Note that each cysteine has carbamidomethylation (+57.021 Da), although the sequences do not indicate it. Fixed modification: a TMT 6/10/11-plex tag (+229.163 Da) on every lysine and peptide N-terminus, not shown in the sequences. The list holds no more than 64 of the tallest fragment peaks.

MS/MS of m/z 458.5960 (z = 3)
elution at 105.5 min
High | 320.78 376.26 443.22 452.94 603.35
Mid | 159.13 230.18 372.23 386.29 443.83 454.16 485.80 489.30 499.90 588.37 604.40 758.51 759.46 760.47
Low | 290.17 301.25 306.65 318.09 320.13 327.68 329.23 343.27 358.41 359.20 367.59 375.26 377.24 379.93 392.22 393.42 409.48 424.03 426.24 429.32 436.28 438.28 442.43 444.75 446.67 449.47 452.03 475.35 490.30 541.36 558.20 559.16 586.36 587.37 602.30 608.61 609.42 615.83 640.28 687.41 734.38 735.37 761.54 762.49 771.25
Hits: {"SHWMNIK": "likely", "SHWMNLK": "long shot"}
Leucine and isoleucine cannot be told apart here.
Precursor neutral mass: 1372.766 Da
Labelled peaks, taking the likeliest candidate: y1 at 376.26, y2 at 489.30, y3 at 603.35, y4 at 734.38, b3 at 640.28, b3²⁺ at 320.78, b4 at 771.25, b4²⁺ at 386.29, b5²⁺ at 443.22, b6²⁺ at 499.90, y3-NH3 at 586.36, b2-H2O at 436.28, a2 at 426.24, parent-H2O³⁺ at 452.94, imm W at 159.13, y2 iso1 at 490.30, y3 iso1 at 604.40, y4 iso1 at 735.37

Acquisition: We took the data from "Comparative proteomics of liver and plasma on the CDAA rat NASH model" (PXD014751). Taxon: Rattus norvegicus. Sample details: strain: Han Wistar (RjHan:WI); time: 12 weeks on diet; diet: CDAA and CSAA animals mixed in one TMT plex. The peptides come from proteins digested with trypsin. Acquisition details: instrument Orbitrap Fusion Lumos, fragmentation CID. Fragment m/z values are accurate only to about 0.5.